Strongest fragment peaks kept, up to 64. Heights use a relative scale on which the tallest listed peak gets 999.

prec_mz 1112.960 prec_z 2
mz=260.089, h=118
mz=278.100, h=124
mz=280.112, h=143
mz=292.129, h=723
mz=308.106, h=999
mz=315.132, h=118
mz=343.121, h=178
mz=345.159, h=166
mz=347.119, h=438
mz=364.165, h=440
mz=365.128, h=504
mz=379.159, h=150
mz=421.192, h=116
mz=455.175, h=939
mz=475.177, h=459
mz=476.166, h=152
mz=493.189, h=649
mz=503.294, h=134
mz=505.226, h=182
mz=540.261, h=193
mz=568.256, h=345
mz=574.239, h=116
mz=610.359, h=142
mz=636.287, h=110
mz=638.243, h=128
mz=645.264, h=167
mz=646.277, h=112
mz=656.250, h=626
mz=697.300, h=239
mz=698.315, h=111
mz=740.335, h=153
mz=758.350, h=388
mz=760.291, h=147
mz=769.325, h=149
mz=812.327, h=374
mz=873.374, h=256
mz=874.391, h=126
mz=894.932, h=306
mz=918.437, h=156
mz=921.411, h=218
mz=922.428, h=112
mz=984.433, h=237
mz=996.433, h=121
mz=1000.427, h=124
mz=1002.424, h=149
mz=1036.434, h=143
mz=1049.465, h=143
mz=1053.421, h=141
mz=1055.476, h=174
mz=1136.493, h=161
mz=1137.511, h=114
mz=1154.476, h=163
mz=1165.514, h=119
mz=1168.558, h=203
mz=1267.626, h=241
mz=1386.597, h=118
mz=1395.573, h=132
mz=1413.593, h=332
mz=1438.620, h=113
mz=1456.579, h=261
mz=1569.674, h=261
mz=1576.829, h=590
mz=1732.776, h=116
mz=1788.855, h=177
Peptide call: FC[Carbamidomethyl]FIEDPSGTAC[Carbamidomethyl]ALYQSGSD - secure
Modifications: carbamidomethylation on C2 and carbamidomethylation on C12
Chemical formula: C95H137N23O35S2
Matched intensity: 54%
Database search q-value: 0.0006
Protein match: VOC domain-containing protein (Q8VQX7)
Taxon: Myxococcus xanthus
Measured neutral mass: 2223.905 Da
Matched peaks: y3-H2O = 260.089, y3 = 278.100, a2 = 280.112, b2 = 308.106, internal-C[Carbamidomethyl]AL = 345.159, y4-H2O = 347.119, y4 = 365.128, internal-YQS = 379.159, internal-C[Carbamidomethyl]FI = 421.192, b3 = 455.175, y5-H2O = 475.177, y5-NH3 = 476.166, y5 = 493.189, internal-FIED = 505.226, a4 = 540.261, b4 = 568.256, y6-H2O = 638.243, y6 = 656.250, b5 = 697.300, y7 = 769.325, b6 = 812.327, b9 = 1053.421, b10 = 1154.476, y14-H2O = 1395.573, y14 = 1413.593, b13 = 1456.579, b14 = 1569.674
Likely also present: YQAEGTPLVVLAGAEYGTGSSR (2+, m/z 1113.55): b2 = 292.129, y10 = 984.433, y11 = 1055.476, y12 = 1168.558, y13 = 1267.626, y16 = 1576.829

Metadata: The sample was sourced from Myxococcus xanthus. The study asks how the diguanylate cyclase DmxA is recruited to the cell division site in Myxococcus xanthus and how its cytokinesis-timed c-di-GMP burst yields phenotypically similar daughter cells. Proximity labelling with miniTurbo-tagged baits (DmxA, FtsK) versus an sfGFP-miniTurbo control was used in cephalexin-treated cells to find divisome partners. Sample details: material: cells; treatment: biotin 100 µM and cephalexin 35 µg/ml; time: 4 h; medium: 1% CTT liquid medium; extract: streptavidin enrichment of biotinylated proteins, on-bead tryptic digest. Protease: trypsin. Fragmentation was carried out by HCD, with Orbitrap Exploris 480 as the instrument.